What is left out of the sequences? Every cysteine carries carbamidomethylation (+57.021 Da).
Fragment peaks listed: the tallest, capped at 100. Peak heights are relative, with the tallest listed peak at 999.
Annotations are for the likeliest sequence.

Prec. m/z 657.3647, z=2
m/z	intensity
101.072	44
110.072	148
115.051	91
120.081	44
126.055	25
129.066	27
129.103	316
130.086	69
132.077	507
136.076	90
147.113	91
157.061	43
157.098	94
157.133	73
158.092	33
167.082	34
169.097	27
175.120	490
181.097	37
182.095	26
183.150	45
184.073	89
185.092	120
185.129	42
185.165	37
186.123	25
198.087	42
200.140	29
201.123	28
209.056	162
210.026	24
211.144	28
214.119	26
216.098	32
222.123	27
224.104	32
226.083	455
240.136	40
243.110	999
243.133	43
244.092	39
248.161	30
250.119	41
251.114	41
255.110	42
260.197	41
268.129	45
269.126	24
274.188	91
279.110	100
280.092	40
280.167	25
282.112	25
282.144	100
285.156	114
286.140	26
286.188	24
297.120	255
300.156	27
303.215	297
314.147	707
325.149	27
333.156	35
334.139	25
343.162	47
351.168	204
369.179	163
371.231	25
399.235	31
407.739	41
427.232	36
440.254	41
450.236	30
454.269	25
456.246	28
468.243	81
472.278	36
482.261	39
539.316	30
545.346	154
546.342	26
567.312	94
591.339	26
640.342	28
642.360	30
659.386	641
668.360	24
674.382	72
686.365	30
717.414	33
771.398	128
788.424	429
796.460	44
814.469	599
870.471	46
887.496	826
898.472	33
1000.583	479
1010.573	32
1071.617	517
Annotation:
y1 +R	175.120
y2 +K	303.215
y4 +IE	545.346
y5 +E	674.382
y6 +N	788.424
y7 +V	887.496
y8 +I	1000.583
y9 +A	1071.617
b2 +NQ	243.110
b3 +A	314.147
b4 +I	427.232
b6 +VN	640.342
y1-NH3	158.092
y2-NH3	286.188
y6-NH3	771.398
y7-NH3	870.471
y10-H2O(2+)	591.339
b2-NH3	226.083
b3-NH3	297.120
a4	399.235
int. AI-CO	157.133
int. AI	185.129
int. VN-CO	186.123
int. VN	214.119
int. NE-CO	216.098
int. EI	243.133
int. NE	244.092
int. VNE-H2O	325.149
int. VNE	343.162
int. IEK	371.231
int. IVNE	456.246
imm Q	101.072
ID: NQAIVNEIEKR
Estimated probability: 0.99
Modified residues: none | Error: +3.8 ppm | Matched intensity: 54% | Bonds covered: 8 of 10 | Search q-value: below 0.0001 | Organism: Neurospora crassa | Precursor neutral mass: 1312.715 Da

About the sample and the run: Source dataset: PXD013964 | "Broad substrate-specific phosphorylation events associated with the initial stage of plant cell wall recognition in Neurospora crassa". organism=Neurospora crassa. The sample: strain: FGSC 2489; genotype: wild type; medium: Vogel's salts, pre-grown on 2% sucrose; treatment: D-xylose; dose: 2 mM; time: 2 minute. Digestion was done with trypsin. Instrument used: Q Exactive.